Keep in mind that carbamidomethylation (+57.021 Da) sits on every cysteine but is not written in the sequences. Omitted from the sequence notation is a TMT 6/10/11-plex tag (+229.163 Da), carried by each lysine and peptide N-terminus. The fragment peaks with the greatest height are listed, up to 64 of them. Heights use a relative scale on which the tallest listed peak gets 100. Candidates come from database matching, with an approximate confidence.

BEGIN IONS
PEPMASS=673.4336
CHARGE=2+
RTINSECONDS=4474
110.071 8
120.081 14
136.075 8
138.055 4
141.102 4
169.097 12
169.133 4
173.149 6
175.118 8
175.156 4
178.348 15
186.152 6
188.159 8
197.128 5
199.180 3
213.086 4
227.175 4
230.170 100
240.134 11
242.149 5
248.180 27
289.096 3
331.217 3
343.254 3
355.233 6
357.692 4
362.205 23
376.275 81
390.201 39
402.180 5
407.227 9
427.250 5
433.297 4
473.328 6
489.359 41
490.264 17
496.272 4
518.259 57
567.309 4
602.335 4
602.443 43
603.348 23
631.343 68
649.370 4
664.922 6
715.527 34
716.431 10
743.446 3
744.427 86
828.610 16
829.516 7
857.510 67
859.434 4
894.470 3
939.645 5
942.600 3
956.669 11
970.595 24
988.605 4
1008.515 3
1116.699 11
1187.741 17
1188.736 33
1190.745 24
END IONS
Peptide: CQLLLIK, 80%; else CQLLILK, 15%
Leucine and isoleucine cannot be told apart here.
Labelled peaks (first sequence): internal LL-CO (199.180) | internal LL (227.175) | tag ion (230.170) | internal QL (242.149) | internal QLL (355.233) | a1 (362.205) | y1 (376.275) | b1 (390.201) | y2 (489.359) | a2 (490.264) | b2 (518.259) | y3 (602.443) | a3 (603.348) | b3 (631.343) | p-NH3++ (664.922) | y4 (715.527) | a4 (716.431) | b4 (744.427) | y5 (828.610) | a5 (829.516) | b5 (857.510) | y6-NH3 (939.645) | a6 (942.600) | y6 (956.669) | b6 (970.595)

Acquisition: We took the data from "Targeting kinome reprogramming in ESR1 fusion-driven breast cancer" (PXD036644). Species listed for the study: Homo sapiens and Mus musculus. The sample: material: patient-derived xenograft tumor; clinical group: ER-positive breast cancer; fraction: 04. Digest: trypsin. Instrument = LTQ Orbitrap; fragmentation = HCD.